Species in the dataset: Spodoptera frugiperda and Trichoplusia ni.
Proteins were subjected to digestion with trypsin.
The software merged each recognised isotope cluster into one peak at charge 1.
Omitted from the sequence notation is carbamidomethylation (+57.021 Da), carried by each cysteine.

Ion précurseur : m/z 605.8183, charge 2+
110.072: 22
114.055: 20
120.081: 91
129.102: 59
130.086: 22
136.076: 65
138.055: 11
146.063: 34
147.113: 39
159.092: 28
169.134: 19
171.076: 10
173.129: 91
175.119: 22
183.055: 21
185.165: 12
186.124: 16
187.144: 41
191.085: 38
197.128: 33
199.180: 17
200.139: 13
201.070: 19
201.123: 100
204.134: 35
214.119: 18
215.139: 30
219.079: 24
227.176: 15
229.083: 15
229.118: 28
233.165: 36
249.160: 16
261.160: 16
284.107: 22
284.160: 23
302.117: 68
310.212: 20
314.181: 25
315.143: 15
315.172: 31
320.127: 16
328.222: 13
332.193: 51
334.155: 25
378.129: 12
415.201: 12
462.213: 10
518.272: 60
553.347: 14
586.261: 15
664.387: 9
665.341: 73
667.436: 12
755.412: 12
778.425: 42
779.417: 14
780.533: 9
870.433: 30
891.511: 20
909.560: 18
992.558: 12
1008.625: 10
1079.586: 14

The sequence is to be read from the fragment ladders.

The precursor sits at m/z 605.8183 with charge 2+, so the neutral mass is 1209.622 Da.

y fragments, read from the C-terminus, starting with one water and one proton (19.018):
y1 147.113: +128.095 = K
y2 204.134: +57.021 = G
y3 332.193: +128.059 = Q
y4 518.272: +186.079 = W
y5 665.341: +147.069 = F
y6 778.425: +113.084 = L/I
y7 891.511: +113.086 = L/I
y8 992.558: +101.047 = T
y9 1079.586: +87.028 = S
The last y ion falls 131.04 short of MH+, which corresponds to M

The b ions, taken from the N-terminus, build up from a proton (1.007):
b2 219.079: +218.072 = a gap that fits A + M(+15.99), or M + S (order open)
b3 320.127: +101.048 = T

MSTLLFWQGK, calculated mass 1209.622 Da, is the peptide that was matched. The mass differences alone cannot distinguish L from I.

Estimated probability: 0.99
Explained peaks: {"y(1)": 147.113, "y(2)": 204.134, "y(3)": 332.193, "y(4)": 518.272, "y(5)": 665.341, "y(6)": 778.425, "y(7)": 891.511, "y(8)": 992.558, "y(9)": 1079.586, "b(2)": 219.079, "b(3)": 320.127, "y(1)-18": 129.102, "y(1)-17": 130.086, "y(2)-18": 186.124, "y(3)-18": 314.181, "b(2)-18": 201.070, "b(3)-18": 302.117, "b(4)-18": 415.201, "a(2)": 191.085, "int(TLL-18)": 310.212, "int(TLL)": 328.222, "int(FWQ)": 462.213, "immonium F": 120.081, "immonium W": 159.092}